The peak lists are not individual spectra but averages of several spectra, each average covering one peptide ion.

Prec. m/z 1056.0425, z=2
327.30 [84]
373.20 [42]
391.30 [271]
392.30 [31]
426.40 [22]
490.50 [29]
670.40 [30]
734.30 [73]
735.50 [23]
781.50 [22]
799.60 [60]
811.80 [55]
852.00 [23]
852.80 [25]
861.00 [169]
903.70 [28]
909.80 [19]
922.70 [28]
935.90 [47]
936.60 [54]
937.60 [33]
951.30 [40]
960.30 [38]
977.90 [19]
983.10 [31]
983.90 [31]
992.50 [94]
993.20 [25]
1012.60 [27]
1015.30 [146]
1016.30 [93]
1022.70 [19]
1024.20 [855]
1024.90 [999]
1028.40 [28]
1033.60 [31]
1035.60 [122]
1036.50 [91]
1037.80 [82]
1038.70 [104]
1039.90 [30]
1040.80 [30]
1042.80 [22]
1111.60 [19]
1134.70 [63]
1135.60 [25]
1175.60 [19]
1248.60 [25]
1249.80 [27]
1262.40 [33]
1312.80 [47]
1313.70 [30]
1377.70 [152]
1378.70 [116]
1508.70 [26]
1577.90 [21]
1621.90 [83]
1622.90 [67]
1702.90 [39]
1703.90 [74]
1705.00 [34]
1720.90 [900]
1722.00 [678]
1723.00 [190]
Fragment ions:
391.30	y3 +PM[Oxidation]K
490.50	y4 +V
734.30	y6 +ML
1175.60	y10
1312.80	y11 +H
1577.90	y13 +QH
799.60	b6
936.60	b7 +H
1035.60	b8 +V
1134.70	b9 +V
1377.70	b11 +QD
1508.70	b12 +M
1621.90	b13 +L
1720.90	b14 +V
861.00	b14^2+
373.20	y3-H2O
781.50	b6-H2O
1702.90	b14-H2O
1703.90	b14-NH3
392.30	y3 M+1
937.60	b7 M+1
1036.50	b8 M+1
1135.60	b9 M+1
1313.70	y11 M+1
1378.70	b11 M+1
1622.90	b13 M+1
1705.00	b14-NH3 M+1
1722.00	b14 M+1
Match: KLYEQHHVVQDMLVPM[Oxidation]K
Assignment confidence: very strong, 99%
PTMs: oxidation on M16
Chemical formula: C94H151N25O26S2
Theoretical neutral mass: 2110.0704 Da
Explained intensity: 50%
Cleavages seen: 9 of 16
Source protein: Delta(24)-sterol reductase (Dhcr24, Q5BQE6)
Species: Rattus norvegicus

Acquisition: The sample was taken from Rattus norvegicus. Fragmentation technique: CID. Fragment masses are of low resolution, good to about 0.5 m/z.